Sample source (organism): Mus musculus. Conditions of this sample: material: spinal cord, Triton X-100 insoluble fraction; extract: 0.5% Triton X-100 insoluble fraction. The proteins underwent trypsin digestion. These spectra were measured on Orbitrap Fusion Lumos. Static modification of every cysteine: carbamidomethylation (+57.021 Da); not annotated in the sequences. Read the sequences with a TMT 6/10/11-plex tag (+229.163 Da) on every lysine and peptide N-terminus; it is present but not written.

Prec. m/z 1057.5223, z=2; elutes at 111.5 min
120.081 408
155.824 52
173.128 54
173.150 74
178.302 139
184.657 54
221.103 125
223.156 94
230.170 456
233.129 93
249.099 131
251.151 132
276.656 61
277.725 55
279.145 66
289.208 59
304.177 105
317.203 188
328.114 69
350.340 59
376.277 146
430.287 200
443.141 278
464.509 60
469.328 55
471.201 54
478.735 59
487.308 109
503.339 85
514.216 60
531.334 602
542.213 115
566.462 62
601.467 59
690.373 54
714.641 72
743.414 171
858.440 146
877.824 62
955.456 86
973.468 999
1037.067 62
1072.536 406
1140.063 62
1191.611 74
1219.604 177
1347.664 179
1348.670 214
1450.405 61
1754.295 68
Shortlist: {"SLTPDDDVFQHLAYTY": "99%"}
Modifications: only the fixed ones
Precursor error: +4.4 ppm
Bonds covered: 9 of 15
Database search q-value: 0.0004
Taxon: Mus musculus
Specificity: one end was not made by the enzyme
Order not shown by the fragments: P4-D5, H11-Y16
Assignments: b1 at 317.203, b2 at 430.287, b3 at 531.334, b5 at 743.414, b6 at 858.440, b7 at 973.468, b8 at 1072.536, b9 at 1219.604, b10 at 1347.664, b7-H2O at 955.456, a1 at 289.208, a3 at 503.339, a9 at 1191.611, int HL-CO at 223.156, int HL at 251.151, int PDD at 328.114, int PDDD at 443.141, int PDDDV at 542.213, imm(F) at 120.081, cleaved tag at 230.170, b10 isotope at 1348.670